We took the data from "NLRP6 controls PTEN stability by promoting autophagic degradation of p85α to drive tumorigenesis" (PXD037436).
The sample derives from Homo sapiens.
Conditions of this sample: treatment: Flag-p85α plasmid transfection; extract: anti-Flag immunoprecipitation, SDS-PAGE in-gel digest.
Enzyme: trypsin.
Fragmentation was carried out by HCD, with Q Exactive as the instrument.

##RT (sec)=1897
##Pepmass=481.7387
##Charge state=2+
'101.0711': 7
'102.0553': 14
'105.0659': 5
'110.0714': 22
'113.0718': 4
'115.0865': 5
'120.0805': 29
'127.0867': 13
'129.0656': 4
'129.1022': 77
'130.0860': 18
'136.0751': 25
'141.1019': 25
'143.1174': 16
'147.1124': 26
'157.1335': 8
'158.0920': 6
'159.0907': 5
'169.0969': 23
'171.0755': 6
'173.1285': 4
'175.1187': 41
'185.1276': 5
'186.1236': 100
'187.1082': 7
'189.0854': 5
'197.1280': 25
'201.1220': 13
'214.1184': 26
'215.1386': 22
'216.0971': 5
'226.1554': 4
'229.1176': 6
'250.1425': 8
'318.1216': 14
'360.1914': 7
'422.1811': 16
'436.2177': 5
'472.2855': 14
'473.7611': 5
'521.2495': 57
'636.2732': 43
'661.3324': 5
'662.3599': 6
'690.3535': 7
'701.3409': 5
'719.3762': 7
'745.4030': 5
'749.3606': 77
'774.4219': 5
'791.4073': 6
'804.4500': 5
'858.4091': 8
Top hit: NVLDVSC[Carbamidomethyl]R (prob. 0.99)
PTMs: carbamidomethylation on C7
Share of listed intensity explained: 47%
Cleavages seen: 5 of 7
Protein match: Holliday junction recognition protein (HJURP, Q8NCD3)
Precursor neutral mass: 961.463 Da
Order not fixed by the main ion series: N1-V2, S6-C7
Peak assignments:
186.1236: a2
749.3606: y6
521.2495: y4
636.2732: y5
175.1187: y1
214.1184: b2
169.0969: internal VS-H2O
422.1811: y3
318.1216: y2-NH3
201.1220: internal LD-CO
187.1082: internal VS
158.0920: y1-NH3
229.1176: internal LD